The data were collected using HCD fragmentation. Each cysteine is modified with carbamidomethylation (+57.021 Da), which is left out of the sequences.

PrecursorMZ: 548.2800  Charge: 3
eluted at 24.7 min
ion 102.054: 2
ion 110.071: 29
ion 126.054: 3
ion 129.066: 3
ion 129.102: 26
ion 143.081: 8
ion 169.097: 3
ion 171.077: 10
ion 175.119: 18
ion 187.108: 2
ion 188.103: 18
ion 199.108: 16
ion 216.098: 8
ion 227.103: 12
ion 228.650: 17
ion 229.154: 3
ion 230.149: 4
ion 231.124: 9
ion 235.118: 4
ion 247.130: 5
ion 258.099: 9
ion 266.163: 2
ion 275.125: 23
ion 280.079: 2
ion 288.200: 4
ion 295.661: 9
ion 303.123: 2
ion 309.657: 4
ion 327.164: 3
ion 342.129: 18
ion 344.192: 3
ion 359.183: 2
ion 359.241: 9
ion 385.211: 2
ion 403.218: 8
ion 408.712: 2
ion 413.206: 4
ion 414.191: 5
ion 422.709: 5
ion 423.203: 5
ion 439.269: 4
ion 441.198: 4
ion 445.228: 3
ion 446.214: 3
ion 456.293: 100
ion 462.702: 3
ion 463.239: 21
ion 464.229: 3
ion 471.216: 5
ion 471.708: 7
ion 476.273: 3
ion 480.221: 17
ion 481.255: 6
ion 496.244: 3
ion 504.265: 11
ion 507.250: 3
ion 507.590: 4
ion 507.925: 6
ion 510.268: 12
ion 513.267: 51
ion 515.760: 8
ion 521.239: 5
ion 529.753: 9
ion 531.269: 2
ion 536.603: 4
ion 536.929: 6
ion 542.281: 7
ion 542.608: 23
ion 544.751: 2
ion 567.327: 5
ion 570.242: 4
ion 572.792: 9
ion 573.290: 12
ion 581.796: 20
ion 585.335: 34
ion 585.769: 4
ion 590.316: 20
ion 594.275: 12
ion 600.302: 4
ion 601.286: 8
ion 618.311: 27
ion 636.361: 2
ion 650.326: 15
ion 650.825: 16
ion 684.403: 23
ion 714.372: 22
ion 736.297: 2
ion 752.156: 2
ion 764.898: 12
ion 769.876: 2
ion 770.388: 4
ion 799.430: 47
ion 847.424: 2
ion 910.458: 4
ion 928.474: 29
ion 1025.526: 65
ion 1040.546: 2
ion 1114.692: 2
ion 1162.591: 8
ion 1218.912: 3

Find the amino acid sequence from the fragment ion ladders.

Neutral precursor mass: 1641.818 Da, from m/z 548.2800 at charge 3+.

y series, read from the C-terminus, beginning at water plus a proton (19.018):
y1 175.119: +156.101 = R
y2 288.200: +113.081 = L/I
y3 359.241: +71.041 = A
y4 456.293: +97.052 = P
y5 585.335: +129.042 = E
y6 684.403: +99.068 = V
y7 799.430: +115.027 = D
y8 928.474: +129.044 = E
y9 1025.526: +97.052 = P
y10 1162.591: +137.065 = H
Beyond the last y ion, up to the whole peptide (MH+): 480.23 = residues left unassigned

b ions in order from the N-terminus, measured from a proton (1.007):
b2 216.098: +215.091 = possibly N + T, or Q + S (order not shown)
b3 344.192: +128.094 = K
b4 481.255: +137.063 = H
b5 618.311: +137.056 = H

Putting the steps together: <gap 215.091>KHHPEDVEPALR. This is not a full sequence. Any L could be I.

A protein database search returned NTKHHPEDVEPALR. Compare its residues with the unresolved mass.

215.091 Da is NT, whose residues add up to 215.091.
Its calculated mass is 1641.822 Da, and the precursor gives 1641.818.

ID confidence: near certain
Assigned peaks:
- y4, 456.29
- y9, 1025.53
- y9²⁺, 513.27
- y7, 799.43
- y5, 585.34
- y8, 928.47
- imm. H, 110.07
- b5, 618.31
- internal HH, 275.13
- precursor-NH3³⁺, 542.61
- y6, 684.40
- y12²⁺, 714.37
- b4-H2O, 463.24
- y10²⁺, 581.80
- a5, 590.32
- y1, 175.12
- a2, 188.10
- internal PED, 342.13
- y4²⁺, 228.65
- b8²⁺, 480.22
- internal PE-CO, 199.11
- y11²⁺ 13C, 650.83
- y11²⁺, 650.33
- y13²⁺, 764.90
- y13³⁺, 510.27
- internal PE, 227.10
- y10-H2O²⁺ 13C, 573.29
- b10²⁺, 594.28
- y9-H2O²⁺, 504.27
- b9²⁺, 529.75
- y3, 359.24
- y10-H2O²⁺, 572.79
- y10, 1162.59
- internal KHH, 403.22
- b2, 216.10
- b5-NH3, 601.29
- precursor-H2O³⁺, 542.28
- b8-NH3²⁺, 471.71
- b4, 481.26
- b9-NH3²⁺, 521.24
- b7-NH3²⁺, 414.19
- y5-H2O, 567.33
- internal HH-CO, 247.13
- b7²⁺, 422.71
- b8-H2O²⁺, 471.22
- y4-NH3, 439.27
- b5-H2O, 600.30
- internal PEDV, 441.20
- internal TK, 230.15
- internal HP, 235.12
- internal PEDVE, 570.24
- y8-H2O, 910.46
- y2, 288.20
- b5²⁺, 309.66
- b10-NH3²⁺, 585.77
- b4-NH3, 464.23
- internal PA, 169.10
- b3-NH3, 327.16
- b3, 344.19
- y4²⁺ 13C, 229.15
- imm. E, 102.05
- internal KH, 266.16